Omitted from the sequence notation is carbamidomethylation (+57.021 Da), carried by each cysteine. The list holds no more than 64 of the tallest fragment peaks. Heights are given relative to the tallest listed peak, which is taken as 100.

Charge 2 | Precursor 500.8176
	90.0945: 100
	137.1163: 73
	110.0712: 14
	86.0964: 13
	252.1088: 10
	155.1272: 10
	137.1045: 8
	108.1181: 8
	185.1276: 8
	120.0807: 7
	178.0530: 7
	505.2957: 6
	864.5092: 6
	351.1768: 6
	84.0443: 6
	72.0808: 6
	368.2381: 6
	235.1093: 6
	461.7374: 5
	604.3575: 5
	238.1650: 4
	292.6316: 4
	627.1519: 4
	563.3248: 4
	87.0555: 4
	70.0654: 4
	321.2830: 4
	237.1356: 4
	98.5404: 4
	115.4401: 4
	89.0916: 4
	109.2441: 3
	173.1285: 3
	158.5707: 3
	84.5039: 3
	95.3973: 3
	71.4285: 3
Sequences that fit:
  K[Label:13C(6)15N(2)]FLVHNVK[Label:13C(6)15N(2)]: fairly high, 85%
Mods: a heavy SILAC label on K1 and a heavy SILAC label on K8 | Chemical formula: C35[13C]12H77N9[15N]4O10 | Error: +0.6 ppm | Cleavages seen: 5 of 7 | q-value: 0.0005 | Source protein: Large ribosomal subunit protein eL32 (RPL32, P62910) | Neutral mass: 999.621 Da | Residues the ladder does not order: F2-L3, N6-V7
Peak identities: imm V = 72.0808, imm L/I = 86.0964, imm N = 87.0555, imm H = 110.0712, imm F = 120.0807, y(1)-H2O = 137.1163, y(1) = 155.1272, y(3) = 368.2381, y(4) = 505.2957, y(5) = 604.3575, y(7) = 864.5092

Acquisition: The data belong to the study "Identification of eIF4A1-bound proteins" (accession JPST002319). This one is from Homo sapiens. Recorded for this sample: strain: HEK293; material: cells; extract: streptavidin pulldown; silac mix: light naive cells vs heavy SBP-tagged eIF4A1-expressing cells. Proteolysis: trypsin. Which instrument? Q Exactive.